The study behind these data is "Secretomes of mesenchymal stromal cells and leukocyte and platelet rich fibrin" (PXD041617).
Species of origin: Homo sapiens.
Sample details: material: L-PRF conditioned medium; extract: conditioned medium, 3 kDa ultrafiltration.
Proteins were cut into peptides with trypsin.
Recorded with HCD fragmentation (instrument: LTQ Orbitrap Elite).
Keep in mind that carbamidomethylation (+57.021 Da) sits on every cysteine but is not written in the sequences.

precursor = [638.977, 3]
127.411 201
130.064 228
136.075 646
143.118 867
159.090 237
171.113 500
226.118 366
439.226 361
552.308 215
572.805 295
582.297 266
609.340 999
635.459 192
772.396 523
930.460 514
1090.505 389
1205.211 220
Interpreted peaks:
  439.226 y3 +YTR
  552.308 y4 +L
  609.340 y5 +G
  772.396 y6 +Y
  930.460 y8 +GT
  1090.505 y9 +C
  171.113 b2 +GL
  582.297 b6-H2O
  143.118 a2
  226.118 internal PQ
  136.075 imm(Y)
  159.090 imm(W)
Candidate: GLVSWGPQCGTYGLYTR, 90%
Mods: only the fixed ones | Elemental formula: C86H127N23O25S | Monoisotopic mass: 1913.9094 Da | Bond coverage: 7 of 16 | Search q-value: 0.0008 | Cleavage: one end was not made by the enzyme | Residues whose order the peaks leave open: G1-L2, V3-Q8, G10-T11, Y15-R17